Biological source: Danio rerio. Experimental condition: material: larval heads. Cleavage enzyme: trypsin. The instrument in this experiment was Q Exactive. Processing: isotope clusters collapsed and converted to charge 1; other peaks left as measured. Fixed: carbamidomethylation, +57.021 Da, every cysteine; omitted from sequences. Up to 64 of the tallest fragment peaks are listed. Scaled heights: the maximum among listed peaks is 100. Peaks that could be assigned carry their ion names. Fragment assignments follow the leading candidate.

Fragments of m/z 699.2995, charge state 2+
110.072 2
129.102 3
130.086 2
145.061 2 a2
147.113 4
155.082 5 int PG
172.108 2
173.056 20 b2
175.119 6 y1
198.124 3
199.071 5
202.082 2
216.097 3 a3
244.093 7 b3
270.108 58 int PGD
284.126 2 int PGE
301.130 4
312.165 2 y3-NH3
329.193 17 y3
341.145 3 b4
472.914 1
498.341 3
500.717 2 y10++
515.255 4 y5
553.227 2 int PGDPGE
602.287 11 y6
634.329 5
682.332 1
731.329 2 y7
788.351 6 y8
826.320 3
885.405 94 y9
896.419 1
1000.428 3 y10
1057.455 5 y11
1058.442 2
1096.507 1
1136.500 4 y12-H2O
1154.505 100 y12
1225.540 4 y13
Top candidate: DGAPGDPGESGEPGR (99%)
Mods: none
Formula: C55H84N18O25
Monoisotopic mass: 1396.5855 Da
Error: -0.8 ppm
Intensity explained: 89%
Bonds covered: 11 of 14
Source protein: Collagen alpha-3(IX) chain precursor (col9a3, F1R1F1)
Neutral mass: 1396.584 Da